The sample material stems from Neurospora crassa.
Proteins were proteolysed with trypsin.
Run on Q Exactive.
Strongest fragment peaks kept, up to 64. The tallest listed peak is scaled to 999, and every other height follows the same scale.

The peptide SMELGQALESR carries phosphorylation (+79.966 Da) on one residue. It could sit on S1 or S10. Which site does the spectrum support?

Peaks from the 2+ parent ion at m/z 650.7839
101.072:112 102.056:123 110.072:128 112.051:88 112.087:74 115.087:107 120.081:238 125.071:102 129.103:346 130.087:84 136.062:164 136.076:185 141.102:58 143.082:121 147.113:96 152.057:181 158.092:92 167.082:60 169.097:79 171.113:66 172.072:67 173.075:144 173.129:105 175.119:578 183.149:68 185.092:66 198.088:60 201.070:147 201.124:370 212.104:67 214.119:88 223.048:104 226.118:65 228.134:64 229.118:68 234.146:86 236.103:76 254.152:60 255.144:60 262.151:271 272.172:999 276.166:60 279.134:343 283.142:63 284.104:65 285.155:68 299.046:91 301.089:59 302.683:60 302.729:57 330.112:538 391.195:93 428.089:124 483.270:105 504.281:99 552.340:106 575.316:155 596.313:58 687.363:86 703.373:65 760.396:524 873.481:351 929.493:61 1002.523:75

y(2) at 262.151, y(7) at 760.396 and y(8) at 873.481 will fit S1 but will not fit S10. Modification site S1, peptide S(ph)MELGQALESR.

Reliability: 0.99
Peak assignments: 175.119 is y(1), 262.151 is y(2), 391.195 is y(3), 504.281 is y(4), 575.316 is y(5), 703.373 is y(6), 760.396 is y(7), 873.481 is y(8), 1002.523 is y(9), 299.046 is b(2), 428.089 is b(3), 158.092 is y(1)-NH3, 201.070 is b(2)-H3PO4, 330.112 is b(3)-H3PO4, 101.072 is imm Q, 102.056 is imm E, 112.087 is imm R-NH3